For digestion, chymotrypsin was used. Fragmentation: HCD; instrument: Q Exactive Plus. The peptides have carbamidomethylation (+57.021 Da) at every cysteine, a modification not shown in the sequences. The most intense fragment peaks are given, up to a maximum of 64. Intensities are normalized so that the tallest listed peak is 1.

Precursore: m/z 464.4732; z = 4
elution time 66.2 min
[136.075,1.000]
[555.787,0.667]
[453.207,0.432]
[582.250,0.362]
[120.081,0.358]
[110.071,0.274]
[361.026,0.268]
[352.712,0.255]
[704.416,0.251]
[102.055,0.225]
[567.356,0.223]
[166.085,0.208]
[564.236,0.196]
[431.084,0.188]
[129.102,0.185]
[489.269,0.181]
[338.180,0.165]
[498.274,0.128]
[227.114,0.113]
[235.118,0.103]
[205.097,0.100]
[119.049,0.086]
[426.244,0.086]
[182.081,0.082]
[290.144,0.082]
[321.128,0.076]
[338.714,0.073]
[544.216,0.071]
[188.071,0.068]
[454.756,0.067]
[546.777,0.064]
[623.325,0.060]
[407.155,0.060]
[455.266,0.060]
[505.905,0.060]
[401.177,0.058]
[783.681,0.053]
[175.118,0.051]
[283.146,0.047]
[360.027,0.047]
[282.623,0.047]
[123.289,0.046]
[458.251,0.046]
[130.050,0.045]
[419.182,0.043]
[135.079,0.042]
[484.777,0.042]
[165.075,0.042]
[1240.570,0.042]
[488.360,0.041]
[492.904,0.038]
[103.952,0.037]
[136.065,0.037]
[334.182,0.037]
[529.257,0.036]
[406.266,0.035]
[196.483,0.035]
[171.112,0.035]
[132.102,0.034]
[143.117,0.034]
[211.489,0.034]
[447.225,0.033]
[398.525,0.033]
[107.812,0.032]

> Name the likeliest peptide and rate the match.
SRPIIHFGSDYEDRY - 0.99

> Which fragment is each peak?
{"y1+ +Y": 182.081, "y2+ +R": 338.180, "y3+ +D": 453.207, "y4+ +E": 582.250, "b5+": 567.356, "b6+ +H": 704.416, "b6++": 352.712, "b7++ +F": 426.244, "b8++ +G": 454.756, "b9++ +S": 498.274, "b10++ +D": 555.787, "y4-H2O+": 564.236, "y4-H2O++": 282.623, "b2-NH3+": 227.114, "b9-H2O++": 489.269, "b10-H2O++": 546.777, "int. FG": 205.097, "int. EDR": 401.177, "int. FGSD": 407.155, "imm. E": 102.055, "imm. H": 110.071, "imm. F": 120.081, "imm. Y": 136.075}

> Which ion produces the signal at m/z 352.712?
m/z 352.712 is identified as b6++, representing the first 6 residues (SRPIIH), charge 2+.

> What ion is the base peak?
That peak, m/z 136.075, is imm. Y: the immonium ion of tyrosine.

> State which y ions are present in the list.
y1, y2, y3 and y4.

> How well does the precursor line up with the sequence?
We calculate m/z 464.4747, so the error is -3.2 ppm.